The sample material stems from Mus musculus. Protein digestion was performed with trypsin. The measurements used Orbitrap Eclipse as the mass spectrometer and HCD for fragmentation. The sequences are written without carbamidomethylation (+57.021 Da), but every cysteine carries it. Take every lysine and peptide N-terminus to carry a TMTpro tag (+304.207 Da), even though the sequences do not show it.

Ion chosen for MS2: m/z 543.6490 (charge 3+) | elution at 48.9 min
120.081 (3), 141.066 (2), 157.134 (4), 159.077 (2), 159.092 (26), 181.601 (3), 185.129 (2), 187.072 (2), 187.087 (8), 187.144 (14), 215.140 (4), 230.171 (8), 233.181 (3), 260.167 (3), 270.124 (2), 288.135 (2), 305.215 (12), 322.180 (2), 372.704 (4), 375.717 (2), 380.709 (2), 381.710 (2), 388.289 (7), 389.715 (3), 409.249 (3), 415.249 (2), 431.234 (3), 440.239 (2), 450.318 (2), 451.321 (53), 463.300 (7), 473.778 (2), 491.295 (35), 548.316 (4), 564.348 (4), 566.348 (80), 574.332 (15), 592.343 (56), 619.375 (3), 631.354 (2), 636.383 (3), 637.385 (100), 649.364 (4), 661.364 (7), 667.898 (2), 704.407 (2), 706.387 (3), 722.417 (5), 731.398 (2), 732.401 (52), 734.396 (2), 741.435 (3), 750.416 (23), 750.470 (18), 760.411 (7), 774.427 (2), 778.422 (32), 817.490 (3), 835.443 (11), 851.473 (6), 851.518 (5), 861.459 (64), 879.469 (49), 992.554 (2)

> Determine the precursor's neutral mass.
Multiplying (m/z − 1.00728) by 3 gives a neutral mass of 1627.925 Da.

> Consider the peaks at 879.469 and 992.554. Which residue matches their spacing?
The separation is 113.085, consistent with leucine or isoleucine (L/I) at residue mass 113.084.

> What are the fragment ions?
157.134: internal IA-CO
159.077: internal AD-CO
159.092: Imm-W
185.129: internal IA
187.072: internal AD
187.144: internal TI-CO
215.140: internal TI
270.124: internal TW-H2O
288.135: internal TW
305.215: cleaved tag
451.321: y1
463.300: a1
491.295: b1
564.348: a2
566.348: y2
574.332: b2-H2O
592.343: b2
619.375: y3-H2O
637.385: y3
750.470: y4
760.411: b3-H2O
778.422: b3
851.473: a4
851.518: y5
861.459: b4-H2O
879.469: b4
992.554: b5

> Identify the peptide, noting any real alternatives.
WTWTIADK
How sure: secure